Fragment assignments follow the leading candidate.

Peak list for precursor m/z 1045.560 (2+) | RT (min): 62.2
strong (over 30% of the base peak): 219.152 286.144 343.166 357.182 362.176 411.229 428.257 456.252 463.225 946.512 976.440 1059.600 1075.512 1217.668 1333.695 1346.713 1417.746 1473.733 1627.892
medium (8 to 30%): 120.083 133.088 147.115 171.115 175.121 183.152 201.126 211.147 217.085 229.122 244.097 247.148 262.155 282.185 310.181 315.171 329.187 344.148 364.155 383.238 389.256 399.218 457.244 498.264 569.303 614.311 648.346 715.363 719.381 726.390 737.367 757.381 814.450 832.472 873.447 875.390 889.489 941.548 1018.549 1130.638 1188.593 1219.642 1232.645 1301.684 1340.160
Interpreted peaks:
147.115 y1 +K
310.181 y2 +Y
648.346 y6
719.381 y7 +A
832.472 y8 +L
889.489 y9 +G
946.512 y10 +G
1059.600 y11 +I
1130.638 y12 +A
1217.668 y13 +S
1346.713 y14 +E
1417.746 y15 +A
1627.892 y17 +PL
814.450 y17^2
247.148 b2 +VF
362.176 b3 +D
463.225 b4 +T
873.447 b8
726.390 b7-H2O
219.152 a2
282.185 internal-PLA
329.187 internal-SAIG
364.155 internal-FDT
411.229 internal-PLAE
498.264 internal-PLAES
569.303 internal-PLAESA
120.083 imm(F)
Plausible peptides:
  VFDTPLAESAIGGLAN(-nh3)GLAYK: leaning
Neutral mass: 2089.105 Da

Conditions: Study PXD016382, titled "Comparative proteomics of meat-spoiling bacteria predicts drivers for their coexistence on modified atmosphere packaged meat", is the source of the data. Sample details: material: bacterial cells; medium: meat simulation medium; time: exponential growth phase. For digestion, trypsin was used. Data were collected with HCD fragmentation on Q Exactive HF-X.